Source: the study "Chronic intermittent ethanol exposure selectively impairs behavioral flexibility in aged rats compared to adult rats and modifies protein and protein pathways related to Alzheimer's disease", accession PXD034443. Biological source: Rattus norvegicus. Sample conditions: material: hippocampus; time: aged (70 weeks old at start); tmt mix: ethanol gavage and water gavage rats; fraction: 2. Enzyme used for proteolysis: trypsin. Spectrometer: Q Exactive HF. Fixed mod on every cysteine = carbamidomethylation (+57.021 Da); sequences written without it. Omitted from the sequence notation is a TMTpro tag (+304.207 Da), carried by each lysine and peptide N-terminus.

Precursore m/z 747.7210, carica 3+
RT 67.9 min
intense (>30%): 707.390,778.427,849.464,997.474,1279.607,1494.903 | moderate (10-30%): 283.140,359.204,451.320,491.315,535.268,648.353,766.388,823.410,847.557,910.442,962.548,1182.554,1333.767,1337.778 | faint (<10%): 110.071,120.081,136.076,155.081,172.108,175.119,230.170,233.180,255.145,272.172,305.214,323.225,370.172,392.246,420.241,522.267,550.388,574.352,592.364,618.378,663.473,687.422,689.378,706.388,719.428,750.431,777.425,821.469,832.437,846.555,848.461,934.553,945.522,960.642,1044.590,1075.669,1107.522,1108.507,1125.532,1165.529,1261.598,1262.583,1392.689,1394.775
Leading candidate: SVTDAALPGQSSGPFYSPR
Probability correct: 0.99
Calculated mass: 2240.1398 Da | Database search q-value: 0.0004 | Residues whose order the peaks leave open: P14-F15
Identified fragments: 175.119 -> y1+, 272.172 -> y2+, 359.204 -> y3+, 522.267 -> y4+, 766.388 -> y6+, 823.410 -> y7+, 910.442 -> y8+, 997.474 -> y9+, 1125.532 -> y10+, 1182.554 -> y11+, 1279.607 -> y12+, 1392.689 -> y13+, 392.246 -> b1+, 491.315 -> b2+, 592.364 -> b3+, 707.390 -> b4+, 778.427 -> b5+, 849.464 -> b6+, 962.548 -> b7+, 255.145 -> y2-NH3+, 1107.522 -> y10-H2O+, 1108.507 -> y10-NH3+, 1165.529 -> y11-NH3+, 1261.598 -> y12-H2O+, 1262.583 -> y12-NH3+, 574.352 -> b3-H2O+, 689.378 -> b4-H2O+, 750.431 -> a5+, 821.469 -> a6+, 934.553 -> a7+, 155.081 -> internal PG, 283.140 -> internal PGQ, 370.172 -> internal PGQS, 120.081 -> immonium F, 136.076 -> immonium Y, 305.214 -> whole tag